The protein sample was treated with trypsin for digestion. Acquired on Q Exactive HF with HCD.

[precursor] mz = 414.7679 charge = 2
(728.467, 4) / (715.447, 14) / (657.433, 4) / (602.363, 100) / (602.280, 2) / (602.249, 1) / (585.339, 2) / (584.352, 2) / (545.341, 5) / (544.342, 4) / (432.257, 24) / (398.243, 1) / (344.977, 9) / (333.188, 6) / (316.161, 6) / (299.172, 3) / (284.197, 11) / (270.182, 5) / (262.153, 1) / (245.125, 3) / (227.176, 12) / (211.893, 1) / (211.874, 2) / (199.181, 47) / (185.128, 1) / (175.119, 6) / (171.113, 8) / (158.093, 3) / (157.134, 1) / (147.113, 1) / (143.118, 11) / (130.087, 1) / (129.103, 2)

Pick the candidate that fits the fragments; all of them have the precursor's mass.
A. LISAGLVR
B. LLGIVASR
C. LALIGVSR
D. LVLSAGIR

Answer: B

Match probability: 99%
Fragment annotation: 175.12 (y1), 262.15 (y2), 333.19 (y3), 432.26 (y4), 545.34 (y5), 602.36 (y6), 715.45 (y7), 227.18 (b2), 284.20 (b3), 158.09 (y1-NH3), 245.13 (y2-NH3), 316.16 (y3-NH3), 584.35 (y6-H2O), 585.34 (y6-NH3), 199.18 (a2), 143.12 (internal LG-CO), 171.11 (internal LG), 270.18 (internal GIV)